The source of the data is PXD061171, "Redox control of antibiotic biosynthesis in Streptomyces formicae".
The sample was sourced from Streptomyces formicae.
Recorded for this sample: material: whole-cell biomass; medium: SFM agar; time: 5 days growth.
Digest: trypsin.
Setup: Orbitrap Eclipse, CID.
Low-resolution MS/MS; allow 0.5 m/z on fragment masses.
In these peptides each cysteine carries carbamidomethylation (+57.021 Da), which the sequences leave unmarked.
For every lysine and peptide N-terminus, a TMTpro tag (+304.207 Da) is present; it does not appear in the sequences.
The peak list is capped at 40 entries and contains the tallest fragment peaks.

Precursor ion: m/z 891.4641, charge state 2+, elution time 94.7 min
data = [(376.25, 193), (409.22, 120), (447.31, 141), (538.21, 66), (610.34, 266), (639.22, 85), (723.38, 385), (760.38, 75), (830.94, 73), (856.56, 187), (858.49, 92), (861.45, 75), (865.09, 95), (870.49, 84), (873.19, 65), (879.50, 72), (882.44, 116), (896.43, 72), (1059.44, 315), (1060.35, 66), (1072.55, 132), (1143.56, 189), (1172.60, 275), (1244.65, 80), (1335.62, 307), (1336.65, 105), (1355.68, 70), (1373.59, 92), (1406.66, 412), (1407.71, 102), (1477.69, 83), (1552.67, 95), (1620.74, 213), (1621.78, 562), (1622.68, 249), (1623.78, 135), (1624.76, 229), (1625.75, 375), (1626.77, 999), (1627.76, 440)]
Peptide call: AAYLYWATESFR (99%)
Formula: C79[13C]7H121N17[15N]2O22 | Monoisotopic mass: 1780.9109 Da | Precursor mass error: +1.5 ppm | Cleavages seen: 9 of 11 | Species: Streptomyces formicae
Marked peaks: y(3)+ (409.22), y(4)+ (538.21), y(5)+ (639.22), y(7)+ (896.43), y(8)+ (1059.44), y(9)+ (1172.60), y(10)+ (1335.62), y(11)+ (1406.66), b(1)+ (376.25), b(2)+ (447.31), b(3)+ (610.34), b(4)+ (723.38), b(6)+ (1072.55), b(7)+ (1143.56), b(8)+ (1244.65), b(9)+ (1373.59), y(7)-NH3+ (879.50), b(9)-H2O+ (1355.68), a(5)+ (858.49), p-H2O++ (882.44), y(8)+ iso1 (1060.35), y(10)+ iso1 (1336.65), y(11)+ iso1 (1407.71)